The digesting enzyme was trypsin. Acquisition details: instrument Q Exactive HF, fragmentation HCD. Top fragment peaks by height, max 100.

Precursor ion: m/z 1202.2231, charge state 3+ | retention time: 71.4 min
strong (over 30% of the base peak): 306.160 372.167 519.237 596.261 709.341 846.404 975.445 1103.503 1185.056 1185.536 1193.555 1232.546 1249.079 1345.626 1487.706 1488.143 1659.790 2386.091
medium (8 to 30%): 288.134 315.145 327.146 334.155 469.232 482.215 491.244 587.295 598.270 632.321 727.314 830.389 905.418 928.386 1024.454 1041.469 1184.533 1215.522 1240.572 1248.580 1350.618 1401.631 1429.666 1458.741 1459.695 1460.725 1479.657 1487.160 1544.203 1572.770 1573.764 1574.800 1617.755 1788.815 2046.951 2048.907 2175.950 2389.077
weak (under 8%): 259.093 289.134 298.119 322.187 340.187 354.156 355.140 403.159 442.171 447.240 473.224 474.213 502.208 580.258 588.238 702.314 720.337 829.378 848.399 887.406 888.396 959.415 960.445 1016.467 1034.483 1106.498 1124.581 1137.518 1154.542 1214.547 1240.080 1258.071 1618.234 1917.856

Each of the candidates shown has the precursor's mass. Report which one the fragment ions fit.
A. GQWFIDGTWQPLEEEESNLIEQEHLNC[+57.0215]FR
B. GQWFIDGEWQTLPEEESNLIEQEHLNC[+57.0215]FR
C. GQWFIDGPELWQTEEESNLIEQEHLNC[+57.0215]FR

A

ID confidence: very high, 99%
Annotation: 259.093 -> int(EE), 288.134 -> int(TW), 306.160 -> int(WF-CO), 315.145 -> int(QW), 322.187 -> y2+, 334.155 -> int(WF), 340.187 -> int(PLE), 354.156 -> b3-H2O+, 355.140 -> b3-NH3+, 372.167 -> b3+, 447.240 -> int(WFI), 469.232 -> int(PLEE), 482.215 -> y3+, 502.208 -> b4-NH3+, 519.237 -> b4+, 596.261 -> y4+, 598.270 -> int(PLEEE), 632.321 -> b5+, 709.341 -> y5+, 727.314 -> int(PLEEEE), 829.378 -> y6-NH3+, 830.389 -> y13++, 846.404 -> y6+, 887.406 -> b8-H2O+, 888.396 -> b8-NH3+, 905.418 -> b8+, 975.445 -> y7+, 1103.503 -> y8+, 1184.533 -> y19-H2O++, 1185.056 -> y19-NH3++, 1193.555 -> y19++, 1214.547 -> y9-H2O+, 1215.522 -> y9-NH3+, 1232.546 -> y9+, 1248.580 -> y20-H2O++, 1249.079 -> y20-NH3++, 1345.626 -> y10+, 1350.618 -> y21++, 1429.666 -> b12+, 1458.741 -> y11+, 1487.160 -> y24++, 1572.770 -> y12+, 1573.764 -> y12+ iso1, 1659.790 -> y13+, 1788.815 -> y14+, 1917.856 -> y15+, 2046.951 -> y16+, 2175.950 -> y17+, 2386.091 -> y19+